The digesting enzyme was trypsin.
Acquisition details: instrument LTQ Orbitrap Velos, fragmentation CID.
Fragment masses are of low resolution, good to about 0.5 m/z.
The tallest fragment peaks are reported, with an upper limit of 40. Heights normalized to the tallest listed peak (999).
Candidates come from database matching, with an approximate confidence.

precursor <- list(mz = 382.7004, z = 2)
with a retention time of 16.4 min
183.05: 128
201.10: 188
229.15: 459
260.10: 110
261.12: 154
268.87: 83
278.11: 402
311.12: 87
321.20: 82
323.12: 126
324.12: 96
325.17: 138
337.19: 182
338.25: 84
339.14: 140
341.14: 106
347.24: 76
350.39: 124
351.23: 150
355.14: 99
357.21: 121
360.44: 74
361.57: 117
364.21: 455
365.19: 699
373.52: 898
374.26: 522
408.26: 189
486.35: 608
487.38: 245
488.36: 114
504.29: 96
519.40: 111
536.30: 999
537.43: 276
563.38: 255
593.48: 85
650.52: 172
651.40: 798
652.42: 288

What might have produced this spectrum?
1) IDQFGGK | very likely, 90%

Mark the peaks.
261.12 = y3, 408.26 = y4, 536.30 = y5, 268.87 = y5^2, 651.40 = y6, 229.15 = b2, 357.21 = b3, 504.29 = b4, 339.14 = b3-18, 201.10 = a2, 373.52 = precursor-18^2, 537.43 = y5+i, 652.42 = y6+i

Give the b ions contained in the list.
b2, b3 and b4.

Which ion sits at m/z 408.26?
At m/z 408.26: y4, corresponding to the last 4 residues (FGGK), charge 1+.

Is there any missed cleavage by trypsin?
Count: 0.

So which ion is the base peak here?
The ion observed at m/z 536.30 is y5. It represents the last 5 residues (QFGGK), charge 1+.